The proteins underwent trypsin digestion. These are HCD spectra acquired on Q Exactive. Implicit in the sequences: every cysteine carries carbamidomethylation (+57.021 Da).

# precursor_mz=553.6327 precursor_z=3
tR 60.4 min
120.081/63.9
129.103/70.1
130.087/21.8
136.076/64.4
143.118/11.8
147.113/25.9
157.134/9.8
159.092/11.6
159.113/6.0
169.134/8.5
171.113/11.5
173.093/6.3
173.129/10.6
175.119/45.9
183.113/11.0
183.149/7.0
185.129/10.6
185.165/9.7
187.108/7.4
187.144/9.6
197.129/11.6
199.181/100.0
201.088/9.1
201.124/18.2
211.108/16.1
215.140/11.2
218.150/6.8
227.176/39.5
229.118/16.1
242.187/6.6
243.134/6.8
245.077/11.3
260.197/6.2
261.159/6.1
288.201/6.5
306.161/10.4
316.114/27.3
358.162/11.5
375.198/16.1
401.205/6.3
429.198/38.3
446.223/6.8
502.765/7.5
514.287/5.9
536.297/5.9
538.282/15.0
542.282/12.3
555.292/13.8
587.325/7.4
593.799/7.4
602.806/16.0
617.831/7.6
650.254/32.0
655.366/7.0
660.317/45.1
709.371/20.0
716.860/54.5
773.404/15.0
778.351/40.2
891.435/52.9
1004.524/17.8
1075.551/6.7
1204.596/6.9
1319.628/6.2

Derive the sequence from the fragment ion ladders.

A neutral mass of 1657.876 Da follows from the precursor at m/z 553.6327 with charge 3+.

y ladder as read from the C-terminus, with water plus a proton (19.018) as the base:
y1 175.119: +156.101 = R
y3 375.198: +200.079 = a gap that fits A + E (order open)
y5 650.254: +275.056 = a gap that fits C(+57.02) + D (order open)
y6 778.351: +128.097 = K
y7 891.435: +113.084 = L/I
y8 1004.524: +113.089 = L/I
y9 1075.551: +71.027 = A
y10 1204.596: +129.045 = E
y11 1319.628: +115.032 = D
Remainder from the last y ion to MH+: 339.26 = a gap, not read here

Series: b; read from: N-terminus; start: a proton (1.007):
b2 227.176: +226.169 = possibly L/I + L/I
b? 655.366: +428.190 = a gap, not read here

Joining the ladders at b 227.176 and y 1319.628: 113.09 = L/I

Partial sequence: [gap 226.169]LDEALLK[gap 275.056][gap 200.079]R. Leu and Ile weigh the same, so both are written L.

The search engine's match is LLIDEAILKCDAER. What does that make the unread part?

The gap of 226.169 is LL, calculated 226.168.
The gap of 275.056 is C(cam)D, calculated 275.058.
The gap of 200.079 is AE, calculated 200.080.
Whole peptide: calculated 1657.871 Da, measured 1657.876.

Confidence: 0.99
Annotation:
- 175.119: y1
- 375.198: y3
- 650.254: y5
- 778.351: y6
- 891.435: y7
- 446.223: y7 2+
- 1004.524: y8
- 502.765: y8 2+
- 1075.551: y9
- 538.282: y9 2+
- 1204.596: y10
- 602.806: y10 2+
- 1319.628: y11
- 660.317: y11 2+
- 716.860: y12 2+
- 773.404: y13 2+
- 227.176: b2
- 655.366: b6
- 593.799: y10-H2O 2+
- 199.181: a2
- 157.134: int. AI-CO
- 173.093: int. EA-CO
- 185.129: int. AI
- 201.088: int. EA
- 201.124: int. ID-CO
- 229.118: int. ID
- 242.187: int. LK
- 245.077: int. DE
- 316.114: int. DEA
- 358.162: int. IDE
- 429.198: int. IDEA